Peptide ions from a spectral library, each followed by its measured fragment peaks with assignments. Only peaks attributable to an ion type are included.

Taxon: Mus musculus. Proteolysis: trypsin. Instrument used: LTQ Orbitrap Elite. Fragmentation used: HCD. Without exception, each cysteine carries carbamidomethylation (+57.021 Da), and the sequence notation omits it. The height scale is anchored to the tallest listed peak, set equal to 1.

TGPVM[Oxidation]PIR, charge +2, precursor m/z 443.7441
131.081 <0.038> "a(2)"
155.081 <0.030> "int. GP"
159.076 <0.069> "b(2)"
169.133 <0.066> "int. PV-28"
175.119 <0.061> "y(1)"
197.128 <0.059> "int. PV"
332.709 <0.125> "y(6)-64(2+)"
364.709 <1.000> "y(6)(2+)"
385.255 <0.206> "y(3)"
393.221 <0.206> "y(7)(2+)"
434.737 <0.032> "p-18(2+)"
435.231 <0.033> "p-17(2+)"
468.292 <0.068> "y(4)-64"
532.290 <0.261> "y(4)"
631.360 <0.087> "y(5)"
664.416 <0.048> "y(6)-64"
728.409 <0.114> "y(6)"
Reliability: 0.99

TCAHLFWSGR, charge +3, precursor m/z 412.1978
120.080 <1.000> "F immonium"
159.092 <0.410> "W immonium"
175.119 <0.624> "y(1)"
232.140 <0.301> "y(2)"
319.173 <0.697> "y(3)"
451.735 <0.317> "y(7)(2+)"
487.251 <0.409> "y(8)(2+)"
505.251 <0.942> "y(4)"
567.271 <0.600> "y(9)(2+)"
652.316 <0.982> "y(5)"
765.404 <0.600> "y(6)"
Reliability: 0.99

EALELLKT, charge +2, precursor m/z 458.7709
102.055 <0.211> "a(1)"
120.065 <0.546> "y(1)"
173.092 <0.263> "a(2)"
183.076 <0.251> "b(2)-18"
185.128 <0.089> "int. AL"
201.087 <0.209> "b(2)"
215.140 <0.145> "int. LE-28"
230.150 <0.088> "y(2)-18"
242.186 <0.418> "int. LK"
243.133 <0.712> "int. LE"
248.160 <1.000> "y(2)"
296.160 <0.600> "b(3)-18"
314.174 <0.079> "b(3)"
343.234 <0.105> "y(3)-18"
355.271 <0.116> "int. LLK"
356.217 <0.254> "int. LEL"
358.730 <0.199> "y(6)(2+)"
361.244 <0.447> "y(3)"
425.203 <0.687> "b(4)-18"
456.317 <0.160> "y(4)-18"
474.328 <0.793> "y(4)"
538.286 <0.409> "b(5)-18"
585.360 <0.373> "y(5)-18"
603.371 <0.677> "y(5)"
716.456 <0.362> "y(6)"
Reliability: 0.99

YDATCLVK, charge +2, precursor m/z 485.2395
129.102 <0.067> "y(1)-18"
130.086 <0.042> "y(1)-17"
136.076 <1.000> "Y immonium"
147.113 <0.124> "y(1)"
228.170 <0.012> "y(2)-18"
246.181 <0.105> "y(2)"
251.103 <0.377> "a(2)"
274.122 <0.014> "int. CL"
279.098 <0.453> "b(2)"
333.123 <0.027> "int. ATC"
346.193 <0.013> "y(6)(2+)"
350.135 <0.041> "b(3)"
359.265 <0.030> "y(3)"
373.190 <0.016> "int. CLV"
375.170 <0.026> "int. TCL"
433.172 <0.010> "b(4)-18"
446.207 <0.042> "int. ATCL"
474.237 <0.013> "int. TCLV"
476.234 <0.033> "p-18(2+)"
519.296 <0.106> "y(4)"
620.344 <0.207> "y(5)"
673.370 <0.042> "y(6)-18"
691.381 <0.801> "y(6)"
788.396 <0.060> "y(7)-18"
806.408 <0.574> "y(7)"
Reliability: 0.99